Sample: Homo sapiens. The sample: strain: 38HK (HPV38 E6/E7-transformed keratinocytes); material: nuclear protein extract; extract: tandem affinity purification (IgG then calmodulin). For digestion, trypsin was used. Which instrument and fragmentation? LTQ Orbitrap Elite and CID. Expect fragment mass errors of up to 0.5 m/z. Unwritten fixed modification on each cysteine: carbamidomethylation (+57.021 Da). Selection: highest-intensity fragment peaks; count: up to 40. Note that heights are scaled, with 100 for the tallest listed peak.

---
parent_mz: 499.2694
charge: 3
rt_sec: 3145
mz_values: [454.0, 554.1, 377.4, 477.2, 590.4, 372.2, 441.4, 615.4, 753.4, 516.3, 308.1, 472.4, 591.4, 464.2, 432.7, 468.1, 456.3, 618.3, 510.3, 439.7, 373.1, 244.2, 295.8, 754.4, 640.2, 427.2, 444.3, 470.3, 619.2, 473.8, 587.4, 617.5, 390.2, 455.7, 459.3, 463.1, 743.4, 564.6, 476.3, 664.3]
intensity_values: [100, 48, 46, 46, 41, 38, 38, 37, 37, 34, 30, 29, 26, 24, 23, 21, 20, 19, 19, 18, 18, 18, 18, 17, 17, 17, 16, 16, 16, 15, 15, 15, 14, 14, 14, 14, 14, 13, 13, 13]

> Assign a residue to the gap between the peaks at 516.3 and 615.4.
The two peaks differ by 99.1; this matches valine (V), residue mass 99.1.

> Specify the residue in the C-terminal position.
Lysine (K).

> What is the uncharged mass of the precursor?
The expression (m/z − 1.00728) × 3 evaluates to 1494.786 Da.

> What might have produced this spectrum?
REMVVQYISATAK [99%]

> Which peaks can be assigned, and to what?
- y6++, 295.8
- b5++, 308.1
- b6++, 372.2
- y7++, 377.4
- y4, 390.2
- y8++, 441.4
- b7++, 454.0
- y5, 477.2
- b8++, 510.3
- b4, 516.3
- b9++, 554.1
- y6, 590.4
- b5, 615.4
- b6, 743.4
- y7, 753.4
- y7 13C, 754.4